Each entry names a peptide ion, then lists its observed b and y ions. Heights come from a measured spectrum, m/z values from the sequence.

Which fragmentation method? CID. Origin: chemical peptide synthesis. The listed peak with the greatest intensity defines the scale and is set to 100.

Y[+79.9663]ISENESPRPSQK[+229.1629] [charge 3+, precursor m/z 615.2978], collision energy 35
744.386 = 100 "y(11)^2"
514.806 = 33 "y(7)^2"
636.349 = 26 "y(9)^2"
471.290 = 20 "y(6)^2"
578.737 = 16 "b(9)^2"
700.870 = 12 "y(10)^2"
357.121 = 8 "b(2)"
579.327 = 8 "y(8)^2"
573.196 = 7 "b(4)"
816.281 = 7 "b(6)"
344.713 = 6 "y(4)^2"
734.809 = 5 "b(12)^2"
376.276 = 4 "y(1)"
444.153 = 4 "b(3)"
591.366 = 4 "y(3)"
627.264 = 3 "b(10)^2"
688.419 = 3 "y(4)"
903.313 = 3 "b(7)"
422.764 = 2 "y(5)^2"
687.239 = 2 "b(5)"
1000.366 = 2 "b(8)"
1156.467 = 2 "b(9)"
504.334 = 1 "y(2)"
670.780 = 1 "b(11)^2"
800.928 = 1 "y(12)^2"

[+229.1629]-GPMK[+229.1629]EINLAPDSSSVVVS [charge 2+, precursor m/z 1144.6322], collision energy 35
1042.577 = 100 "b(16)^2"
1092.111 = 67 "b(17)^2"
993.043 = 53 "b(15)^2"
1412.834 = 46 "b(9)"
943.508 = 31 "b(14)^2"
812.960 = 27 "b(11)^2"
706.920 = 21 "b(9)^2"
1001.585 = 20 "b(5)"
1341.797 = 19 "b(8)"
1114.669 = 17 "b(6)"
876.431 = 14 "y(9)"
856.476 = 9 "b(12)^2"
899.992 = 8 "b(13)^2"
947.468 = 7 "y(10)"
1228.712 = 6 "b(7)"
1060.552 = 5 "y(11)"
779.378 = 4 "y(8)"
1287.679 = 4 "y(13)"
1624.913 = 4 "b(11)"
872.543 = 3 "b(4)"
887.493 = 3 "y(15)^2"
953.014 = 2 "y(16)^2"
1711.945 = 2 "b(12)"
515.285 = 1 "b(3)"
664.351 = 1 "y(7)"
1416.722 = 1 "y(14)"
1509.886 = 1 "b(10)"

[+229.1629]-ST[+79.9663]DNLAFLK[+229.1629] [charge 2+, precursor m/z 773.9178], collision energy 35
1049.619 = 100 "y(7)"
934.592 = 72 "y(6)"
707.465 = 50 "y(4)"
613.243 = 47 "b(3)"
376.276 = 42 "y(1)"
636.428 = 36 "y(3)"
489.360 = 31 "y(2)"
840.370 = 28 "b(5)"
727.286 = 25 "b(4)"
911.407 = 20 "b(6)"
498.216 = 19 "b(2)"
1171.560 = 18 "b(8)"
820.549 = 17 "y(5)"
1058.476 = 14 "b(7)"
317.202 = 5 "b(1)"
1230.633 = 2 "y(8)"

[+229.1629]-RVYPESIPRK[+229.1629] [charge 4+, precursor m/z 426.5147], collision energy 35
415.276 = 100 "y(5)^2"
528.324 = 70 "y(7)^2"
481.269 = 57 "b(6)^2"
437.753 = 50 "b(5)^2"
376.276 = 23 "y(1)"
537.811 = 23 "b(7)^2"
352.552 = 20 "y(7)^3"
443.261 = 20 "b(9)^3"
479.798 = 20 "y(6)^2"
609.856 = 17 "y(8)^2"
193.639 = 13 "b(1)^2"
324.705 = 13 "b(3)^2"
373.232 = 10 "b(4)^2"
659.390 = 10 "y(9)^2"
243.174 = 7 "b(2)^2"
315.218 = 7 "y(3)^2"
406.906 = 7 "y(8)^3"
439.929 = 7 "y(9)^3"